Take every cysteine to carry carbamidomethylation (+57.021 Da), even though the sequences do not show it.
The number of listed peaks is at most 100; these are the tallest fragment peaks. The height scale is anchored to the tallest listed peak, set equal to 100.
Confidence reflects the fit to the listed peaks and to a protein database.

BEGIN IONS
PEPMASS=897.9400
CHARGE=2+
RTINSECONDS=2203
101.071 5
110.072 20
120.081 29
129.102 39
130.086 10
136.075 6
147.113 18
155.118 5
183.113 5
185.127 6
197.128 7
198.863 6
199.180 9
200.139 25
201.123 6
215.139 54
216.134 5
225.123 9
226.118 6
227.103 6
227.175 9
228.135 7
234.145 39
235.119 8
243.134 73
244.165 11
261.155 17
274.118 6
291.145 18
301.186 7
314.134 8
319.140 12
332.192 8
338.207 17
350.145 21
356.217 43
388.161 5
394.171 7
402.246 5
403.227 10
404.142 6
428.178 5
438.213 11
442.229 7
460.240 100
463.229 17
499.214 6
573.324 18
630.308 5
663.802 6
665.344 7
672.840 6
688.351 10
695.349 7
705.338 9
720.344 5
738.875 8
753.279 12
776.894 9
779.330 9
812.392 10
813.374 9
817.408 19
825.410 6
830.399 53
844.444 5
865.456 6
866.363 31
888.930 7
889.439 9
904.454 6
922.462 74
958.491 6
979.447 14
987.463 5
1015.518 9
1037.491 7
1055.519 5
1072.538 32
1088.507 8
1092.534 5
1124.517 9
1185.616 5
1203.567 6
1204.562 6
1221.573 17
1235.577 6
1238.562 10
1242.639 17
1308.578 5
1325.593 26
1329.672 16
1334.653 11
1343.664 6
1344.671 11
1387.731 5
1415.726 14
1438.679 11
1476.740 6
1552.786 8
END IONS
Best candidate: EILLSNSDPHDIPESK with an M+1 precursor 0.90
Mods: none
Explained intensity: 55%
Bond coverage: 13 of 15
Protein: A-kinase anchor protein 9 (AKAP9, Q99996)
Protein positions: 1527-1542
Organism: Homo sapiens
Precursor neutral mass: 1793.865 Da (M+1 peak)
Matched peaks: y4 460.240; y8 922.462; b2 243.134; a2 215.139; b3 356.217; y1-H2O 129.102; y2 234.145; y12 1325.593; int(DPH) 350.145; imm. H 110.072; y5 573.324; y1 147.113; b3-H2O 338.207; int(PHDI) 463.229; b11 1221.573; y13 1438.679; b12 1334.653; y1-NH3 130.086; y6 688.351; y11 1238.562; b2-H2O 225.123; int(IL-CO) 199.180; parent-NH3^2 13C 889.439; y10 1124.517; int(IL) 227.175; int(PH) 235.119; int(PES) 314.134; y4-H2O 442.229; y9 1037.491; parent-NH3^2 888.930; y8-H2O 904.454; b11-H2O 13C 1204.562; y7 825.410; b11-H2O 1203.567; int(LS) 201.123; int(PE) 227.103; int(SNSD) 404.142; y12-NH3 1308.578; int(LS-H2O) 183.113; y2-H2O 216.134

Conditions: Organism: Homo sapiens. Experimental condition: strain: HEK293; material: cells; extract: total proteome; method: SILAC labelling; fraction: 08. Peptides were generated by digestion with trypsin. Peptide fragmentation: HCD.